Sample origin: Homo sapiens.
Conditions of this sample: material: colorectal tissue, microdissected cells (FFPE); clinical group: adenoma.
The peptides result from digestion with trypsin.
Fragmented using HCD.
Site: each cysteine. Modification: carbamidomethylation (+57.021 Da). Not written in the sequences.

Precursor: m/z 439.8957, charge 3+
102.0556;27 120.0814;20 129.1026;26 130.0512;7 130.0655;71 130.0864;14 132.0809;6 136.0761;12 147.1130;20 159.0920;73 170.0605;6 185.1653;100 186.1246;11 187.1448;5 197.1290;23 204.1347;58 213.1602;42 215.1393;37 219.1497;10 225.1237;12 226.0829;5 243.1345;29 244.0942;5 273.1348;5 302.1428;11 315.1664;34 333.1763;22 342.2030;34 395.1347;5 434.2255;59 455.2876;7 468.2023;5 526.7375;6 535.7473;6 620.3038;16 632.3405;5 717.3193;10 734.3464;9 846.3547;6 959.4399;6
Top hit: VIELENWTEGK
P(correct): 0.99
Mods: none | Precursor error: +3.1 ppm | Backbone bonds with an ion: 9 of 10 | Protein match: Ethylmalonyl-CoA decarboxylase (ECHDC1, Q9NTX5) | Position in protein: 90-100 | Taxon: Homo sapiens | Precursor neutral mass: 1316.665 Da | Residues the ladder does not order: V1-I2
Peak annotations: 147.1130 = y1 | 204.1347 = y2 | 333.1763 = y3 | 434.2255 = y4 | 620.3038 = y5 | 734.3464 = y6 | 213.1602 = b2 | 342.2030 = b3 | 455.2876 = b4 | 129.1026 = y1-H2O | 130.0864 = y1-NH3 | 186.1246 = y2-H2O | 315.1664 = y3-H2O | 302.1428 = y5-NH3^2 | 717.3193 = y6-NH3 | 959.4399 = y8-NH3 | 185.1653 = a2 | 215.1393 = internal IE-CO | 225.1237 = internal IE-H2O | 226.0829 = internal EN-H2O | 243.1345 = internal IE | 244.0942 = internal EN | 102.0556 = Imm-E | 159.0920 = Imm-W